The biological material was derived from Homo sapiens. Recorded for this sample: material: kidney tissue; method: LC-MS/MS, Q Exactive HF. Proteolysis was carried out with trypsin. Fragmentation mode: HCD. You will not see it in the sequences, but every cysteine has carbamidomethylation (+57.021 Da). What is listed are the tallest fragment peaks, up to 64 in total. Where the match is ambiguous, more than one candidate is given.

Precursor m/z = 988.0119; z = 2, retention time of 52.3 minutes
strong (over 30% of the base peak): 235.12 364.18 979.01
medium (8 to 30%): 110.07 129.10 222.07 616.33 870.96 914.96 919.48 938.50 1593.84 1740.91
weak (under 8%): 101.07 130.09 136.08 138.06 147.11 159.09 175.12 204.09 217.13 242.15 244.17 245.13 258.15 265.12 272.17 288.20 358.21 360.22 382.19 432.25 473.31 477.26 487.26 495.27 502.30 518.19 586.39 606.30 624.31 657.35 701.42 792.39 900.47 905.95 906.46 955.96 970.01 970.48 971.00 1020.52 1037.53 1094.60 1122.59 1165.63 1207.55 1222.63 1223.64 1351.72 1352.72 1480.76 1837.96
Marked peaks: {"y1 +K": 147.11, "y4 +GVE": 432.25, "y6 +PS": 616.33, "y9 +PPQ": 938.50, "y10 +R": 1094.60, "y11 +A": 1165.63, "y12 +W": 1351.72, "y13 +E": 1480.76, "y14 +I": 1593.84, "y15 +F": 1740.91, "y15^2": 870.96, "y16 +P": 1837.96, "y16^2": 919.48, "b2 +HP": 235.12, "b3 +F": 382.19, "b4 +I": 495.27, "b5 +E": 624.31, "b8 +WAR": 1037.53, "b16^2": 914.96, "y1-H2O": 129.10, "y1-NH3": 130.09, "y2-H2O": 258.15, "b3-H2O": 364.18, "b4-H2O": 477.26, "b5-H2O": 606.30, "b6-H2O": 792.39, "b16-H2O^2": 905.95, "p-H2O^2": 979.01, "internal PF-CO": 217.13, "internal PF": 245.13, "internal PFI": 358.21, "internal PFIE": 487.26, "immonium Q": 101.07, "immonium H": 110.07, "immonium W": 159.09, "b16-H2O^2+i": 906.46, "y12+i": 1352.72}
Top hit: HPFIEWARPPQPSGVEK
Assignment confidence: secure, 99%
Lower-ranked matches: none
Modifications: none
Formula: C92H135N25O24
Calculated mass: 1974.0112 Da
Mass error: -1.0 ppm
Explained intensity: 83%
Protein: Sulfotransferase 1C2 (SULT1C2, O00338)
Organism: Homo sapiens
Stretches of unproven order: P9-Q11, P12-S13, G14-E16